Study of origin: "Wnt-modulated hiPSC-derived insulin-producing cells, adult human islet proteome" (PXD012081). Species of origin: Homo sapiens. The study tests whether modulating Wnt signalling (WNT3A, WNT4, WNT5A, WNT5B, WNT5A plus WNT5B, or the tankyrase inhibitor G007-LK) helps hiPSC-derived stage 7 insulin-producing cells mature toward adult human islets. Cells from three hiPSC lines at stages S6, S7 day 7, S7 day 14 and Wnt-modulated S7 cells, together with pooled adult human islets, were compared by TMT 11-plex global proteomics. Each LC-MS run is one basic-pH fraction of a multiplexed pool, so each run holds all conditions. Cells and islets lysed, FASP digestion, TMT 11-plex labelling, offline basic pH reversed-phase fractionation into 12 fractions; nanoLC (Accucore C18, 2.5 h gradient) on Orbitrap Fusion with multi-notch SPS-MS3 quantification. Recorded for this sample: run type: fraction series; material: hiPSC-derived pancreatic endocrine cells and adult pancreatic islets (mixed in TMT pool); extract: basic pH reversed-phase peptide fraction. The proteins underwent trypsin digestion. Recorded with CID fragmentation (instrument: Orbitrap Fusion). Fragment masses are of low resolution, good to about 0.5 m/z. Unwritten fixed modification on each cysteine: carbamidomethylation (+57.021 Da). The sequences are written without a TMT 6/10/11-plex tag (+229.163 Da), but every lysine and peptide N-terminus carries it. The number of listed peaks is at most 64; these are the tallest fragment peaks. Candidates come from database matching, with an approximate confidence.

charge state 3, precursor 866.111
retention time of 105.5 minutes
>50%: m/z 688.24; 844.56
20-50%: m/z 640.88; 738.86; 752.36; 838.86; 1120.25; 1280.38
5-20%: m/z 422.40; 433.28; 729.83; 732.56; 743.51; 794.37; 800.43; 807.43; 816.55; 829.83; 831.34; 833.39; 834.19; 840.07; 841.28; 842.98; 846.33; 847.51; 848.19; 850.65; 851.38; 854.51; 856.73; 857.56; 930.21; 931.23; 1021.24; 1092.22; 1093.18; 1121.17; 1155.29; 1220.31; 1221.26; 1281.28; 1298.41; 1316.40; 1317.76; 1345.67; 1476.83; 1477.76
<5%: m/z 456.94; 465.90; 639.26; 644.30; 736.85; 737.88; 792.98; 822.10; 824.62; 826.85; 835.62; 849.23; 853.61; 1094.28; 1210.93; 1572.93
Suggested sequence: SVNTTECVPVPSSEHVAEIVGR (90%)
PTMs: only the fixed ones
Chemical formula: C107[13C]4H183N30[15N]O38S
Calculated mass: 2595.3166 Da
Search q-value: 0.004
Organism: Homo sapiens
Assigned peaks:
644.30 y6
1280.38 y12
640.88 y12^2+
738.86 y14^2+ +PV
1021.24 b7
1120.25 b8 +V
1316.40 b10 +PV
794.37 b13^2+ +PSS
1298.41 b10-H2O
1092.22 a8
1121.17 b8 isotope
1281.28 y12 isotope